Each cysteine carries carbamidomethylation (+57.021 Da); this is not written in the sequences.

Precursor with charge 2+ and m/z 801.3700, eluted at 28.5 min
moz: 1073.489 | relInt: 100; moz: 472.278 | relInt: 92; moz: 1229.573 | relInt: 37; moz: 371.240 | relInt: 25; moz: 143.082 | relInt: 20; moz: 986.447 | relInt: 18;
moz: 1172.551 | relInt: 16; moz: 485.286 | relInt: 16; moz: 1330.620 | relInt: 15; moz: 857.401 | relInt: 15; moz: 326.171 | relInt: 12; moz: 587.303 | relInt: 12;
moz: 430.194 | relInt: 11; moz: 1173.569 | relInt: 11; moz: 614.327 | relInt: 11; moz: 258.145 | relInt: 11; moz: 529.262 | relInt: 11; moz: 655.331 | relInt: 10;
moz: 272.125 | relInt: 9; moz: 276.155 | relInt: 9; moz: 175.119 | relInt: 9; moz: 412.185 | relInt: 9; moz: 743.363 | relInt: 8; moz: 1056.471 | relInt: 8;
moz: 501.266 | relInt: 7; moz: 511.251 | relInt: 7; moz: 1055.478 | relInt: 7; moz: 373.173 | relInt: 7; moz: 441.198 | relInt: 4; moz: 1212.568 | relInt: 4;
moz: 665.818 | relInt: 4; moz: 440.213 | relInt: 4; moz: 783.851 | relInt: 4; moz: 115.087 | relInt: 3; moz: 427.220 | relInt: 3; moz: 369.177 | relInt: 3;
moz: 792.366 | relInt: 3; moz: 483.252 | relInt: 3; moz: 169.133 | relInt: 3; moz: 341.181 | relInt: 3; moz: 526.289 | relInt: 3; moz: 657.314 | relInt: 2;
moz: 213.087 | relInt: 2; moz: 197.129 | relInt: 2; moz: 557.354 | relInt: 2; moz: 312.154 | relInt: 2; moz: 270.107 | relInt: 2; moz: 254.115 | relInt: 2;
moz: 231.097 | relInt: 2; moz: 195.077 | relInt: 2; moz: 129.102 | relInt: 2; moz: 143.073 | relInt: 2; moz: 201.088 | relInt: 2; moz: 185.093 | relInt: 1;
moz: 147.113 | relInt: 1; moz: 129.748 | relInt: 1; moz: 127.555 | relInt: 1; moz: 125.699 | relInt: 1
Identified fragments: 175.119 [y1], 371.240 [y3], 485.286 [y4], 614.327 [y5], 743.363 [y6], 857.401 [y7], 986.447 [y8], 1073.489 [y9], 1172.551 [y10], 1229.573 [y11], 1330.620 [y12], 665.818 [y12^2], 143.082 [b2], 272.125 [b3], 373.173 [b4], 430.194 [b5], 529.262 [b6], 1055.478 [y9-H2O], 1056.471 [y9-NH3], 1212.568 [y11-NH3], 254.115 [b3-H2O], 412.185 [b5-H2O], 511.251 [b6-H2O], 115.087 [a2], 501.266 [a6], 792.366 [prec-H2O^2], 169.133 [internal-PV-CO], 197.129 [internal-PV], 201.088 [internal-AE], 213.087 [internal-ET-H2O], 231.097 [internal-ET], 258.145 [internal-TGV], 440.213 [internal-ENPV]
Proposed sequence: AAETGVSENEENPVR
Confidence in the match: 99%
Mods: none; Precursor mass error: -4.6 ppm; Matched intensity: 68%; Bonds covered: 12 of 14; From protein: Sister chromatid cohesion protein PDS5 homolog A (PDS5A, Q29RF7); Protein positions: 1189-1203; Species: Homo sapiens; Observed mass: 1600.725 Da

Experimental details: The material is from Homo sapiens. MS2 fragmentation method: HCD.